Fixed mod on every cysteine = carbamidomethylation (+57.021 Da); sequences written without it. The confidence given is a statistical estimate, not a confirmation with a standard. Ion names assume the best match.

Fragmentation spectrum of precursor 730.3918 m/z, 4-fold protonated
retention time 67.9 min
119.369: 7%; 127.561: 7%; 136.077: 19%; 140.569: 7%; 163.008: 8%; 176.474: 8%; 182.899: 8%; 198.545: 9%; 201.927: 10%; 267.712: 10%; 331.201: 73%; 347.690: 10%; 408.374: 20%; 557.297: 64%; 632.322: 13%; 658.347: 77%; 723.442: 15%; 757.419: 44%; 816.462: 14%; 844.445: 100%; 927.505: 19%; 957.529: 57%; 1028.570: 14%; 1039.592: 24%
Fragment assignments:
y3: 331.201
y5: 557.297
y6: 658.347
y7: 757.419
y8: 844.445
y9: 957.529
y10: 1028.570
b10: 1039.592
imm(Y): 136.077
Peptide: IKDNGIIGDIYSTGLAMQALSVTPEPSK (confidence 90%)
Elemental formula: C128H212N32O43S
Theoretical neutral mass: 2917.5107 Da
Precursor error: +9.4 ppm
Share of listed intensity explained: 74%
Protein match: Cobalamin binding intrinsic factor (CBLIF, P27352)
Residues: 214-241
Organism: Homo sapiens
Observed mass: 2917.538 Da
Order not shown by the fragments: I1-I10, Y11-Q18, P24-E25, P26-K28

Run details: Sample source (organism): Homo sapiens. The proteins were cleaved with trypsin. Ion dissociation was performed by HCD.